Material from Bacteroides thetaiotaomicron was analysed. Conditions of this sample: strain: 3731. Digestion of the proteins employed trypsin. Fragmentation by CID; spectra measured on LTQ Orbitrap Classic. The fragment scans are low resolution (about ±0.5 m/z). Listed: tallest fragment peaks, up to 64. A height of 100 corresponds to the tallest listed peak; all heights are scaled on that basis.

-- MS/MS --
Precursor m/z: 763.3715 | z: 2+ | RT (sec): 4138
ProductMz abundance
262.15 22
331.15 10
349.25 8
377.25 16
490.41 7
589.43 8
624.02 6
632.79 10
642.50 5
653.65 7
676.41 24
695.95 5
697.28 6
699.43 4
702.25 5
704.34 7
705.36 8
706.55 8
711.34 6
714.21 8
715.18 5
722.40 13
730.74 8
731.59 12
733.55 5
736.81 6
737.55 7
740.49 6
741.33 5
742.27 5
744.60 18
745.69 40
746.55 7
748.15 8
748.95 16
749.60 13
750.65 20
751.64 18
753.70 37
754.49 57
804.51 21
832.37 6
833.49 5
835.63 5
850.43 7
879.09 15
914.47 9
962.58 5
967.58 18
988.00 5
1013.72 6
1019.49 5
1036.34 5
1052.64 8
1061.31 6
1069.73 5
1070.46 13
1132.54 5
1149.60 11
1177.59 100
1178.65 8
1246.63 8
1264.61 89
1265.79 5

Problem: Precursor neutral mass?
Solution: 1524.728 Da; that is (m/z − 1.00728) times 2.

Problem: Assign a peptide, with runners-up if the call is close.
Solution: NM[Oxidation]SPLYQWLTEK (0.99)

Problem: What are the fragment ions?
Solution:
- 262.15: b2+
- 331.15: b3-H2O+
- 349.25: b3+
- 377.25: y3+
- 490.41: y4+
- 589.43: y9++
- 632.79: y10++
- 676.41: y5+
- 704.34: b6-H2O+
- 705.36: b6-NH3+
- 706.55: y11++
- 722.40: b6+
- 754.49: prec-H2O++
- 804.51: y6+
- 832.37: b7-H2O+
- 850.43: b7+
- 967.58: y7+
- 1019.49: b8-NH3+
- 1132.54: b9-NH3+
- 1149.60: b9+
- 1177.59: y9+
- 1178.65: y9+ 13C
- 1246.63: y10-H2O+
- 1264.61: y10+
- 1265.79: y10+ 13C

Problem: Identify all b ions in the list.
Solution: b2, b3, b6, b7 and b9.

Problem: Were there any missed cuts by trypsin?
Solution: None were missed.

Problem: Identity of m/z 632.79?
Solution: For m/z 632.79, the assignment is y10++: the last 10 residues (SPLYQWLTEK), charge 2+.